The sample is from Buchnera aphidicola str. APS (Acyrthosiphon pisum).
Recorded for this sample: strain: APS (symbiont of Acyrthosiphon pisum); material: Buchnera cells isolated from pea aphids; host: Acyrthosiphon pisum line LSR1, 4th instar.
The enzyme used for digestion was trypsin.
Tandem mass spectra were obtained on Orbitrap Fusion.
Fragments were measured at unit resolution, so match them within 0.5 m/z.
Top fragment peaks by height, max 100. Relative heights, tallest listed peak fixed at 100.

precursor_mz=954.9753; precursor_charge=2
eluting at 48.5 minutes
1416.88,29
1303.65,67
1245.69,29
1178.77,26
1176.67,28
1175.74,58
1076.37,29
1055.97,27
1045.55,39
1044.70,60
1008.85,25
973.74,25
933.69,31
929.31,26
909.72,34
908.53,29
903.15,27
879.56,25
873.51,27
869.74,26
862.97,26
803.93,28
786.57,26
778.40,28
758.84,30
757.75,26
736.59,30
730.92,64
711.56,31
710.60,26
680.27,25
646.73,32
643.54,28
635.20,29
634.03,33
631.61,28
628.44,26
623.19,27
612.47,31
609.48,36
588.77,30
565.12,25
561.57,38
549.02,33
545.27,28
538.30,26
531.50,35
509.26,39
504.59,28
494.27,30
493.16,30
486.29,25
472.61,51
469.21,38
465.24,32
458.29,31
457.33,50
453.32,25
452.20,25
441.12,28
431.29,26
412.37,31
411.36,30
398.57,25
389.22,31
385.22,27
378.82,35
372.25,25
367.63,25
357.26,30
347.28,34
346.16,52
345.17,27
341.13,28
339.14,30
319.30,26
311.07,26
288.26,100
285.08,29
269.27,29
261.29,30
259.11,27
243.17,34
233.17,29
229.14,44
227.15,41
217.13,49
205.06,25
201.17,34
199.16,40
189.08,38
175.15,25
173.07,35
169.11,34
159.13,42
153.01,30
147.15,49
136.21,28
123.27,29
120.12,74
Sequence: SEEFIQMALEAEKDLR
Certainty: 0.99
Lower-ranked matches: nothing close
Chemical formula: C82H133N21O29S
Calculated monoisotopic mass: 1907.9299 Da
Cleavages seen: 11 of 15
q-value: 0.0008
Protein: Phosphoserine aminotransferase (serC, P57397)
Residues: 43-58
Order taken from the database: S1-E2, L9-E10, A11-E12, K13-D14
Peak assignments: immonium F 120.12 | y1 175.15 | a2 189.08 | b2-H2O 199.16 | b2 217.13 | y2 288.26 | b3 346.16 | y3-H2O 385.22 | b4 493.16 | y4 531.50 | y11-H2O++ or y5-NH3 643.54 | y8 973.74 | y9 1044.70 | y9 isotope 1045.55 | y10 1175.74 | y10 isotope 1176.67 | b10 1178.77 | y11 1303.65 | y12 1416.88